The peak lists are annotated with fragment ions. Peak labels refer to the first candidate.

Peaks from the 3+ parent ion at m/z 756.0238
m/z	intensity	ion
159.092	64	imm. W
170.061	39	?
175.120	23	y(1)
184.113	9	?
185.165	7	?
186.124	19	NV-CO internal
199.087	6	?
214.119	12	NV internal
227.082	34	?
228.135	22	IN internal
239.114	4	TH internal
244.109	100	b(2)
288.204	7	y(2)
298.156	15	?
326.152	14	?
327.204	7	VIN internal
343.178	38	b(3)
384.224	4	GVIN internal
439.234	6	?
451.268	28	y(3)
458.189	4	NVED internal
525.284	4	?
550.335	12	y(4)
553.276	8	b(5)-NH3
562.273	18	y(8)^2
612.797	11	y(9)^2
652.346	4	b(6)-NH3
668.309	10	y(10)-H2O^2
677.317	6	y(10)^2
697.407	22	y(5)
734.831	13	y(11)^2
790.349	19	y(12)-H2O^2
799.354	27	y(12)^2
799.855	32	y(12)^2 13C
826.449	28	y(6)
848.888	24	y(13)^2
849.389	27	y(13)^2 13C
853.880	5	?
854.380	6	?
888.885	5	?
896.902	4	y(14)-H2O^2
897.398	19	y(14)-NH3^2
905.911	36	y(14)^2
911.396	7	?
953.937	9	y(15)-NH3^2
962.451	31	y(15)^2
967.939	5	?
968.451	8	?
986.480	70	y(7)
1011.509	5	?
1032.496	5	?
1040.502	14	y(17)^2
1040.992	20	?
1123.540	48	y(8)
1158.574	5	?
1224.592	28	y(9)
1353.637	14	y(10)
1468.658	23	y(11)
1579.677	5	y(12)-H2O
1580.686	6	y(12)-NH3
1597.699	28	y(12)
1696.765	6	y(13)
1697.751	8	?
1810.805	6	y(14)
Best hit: WGVINVEDETHC[Carbamidomethyl]EFVYLR
Chance of being right: 99%
Modifications: carbamidomethylation on C12; Explained intensity: 81%; Backbone bonds with an ion: 17 of 17; Source protein: Septin-type G domain-containing protein (FUG_LOCUS355997, A0A2H3FXA9); Location: 256-273; Order not shown by the fragments: none

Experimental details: Sample from Fusarium graminearum. Recorded for this sample: extract: stress granule-enriched fraction. Enzymatic digestion was performed using trypsin. The spectra were recorded on Q Exactive.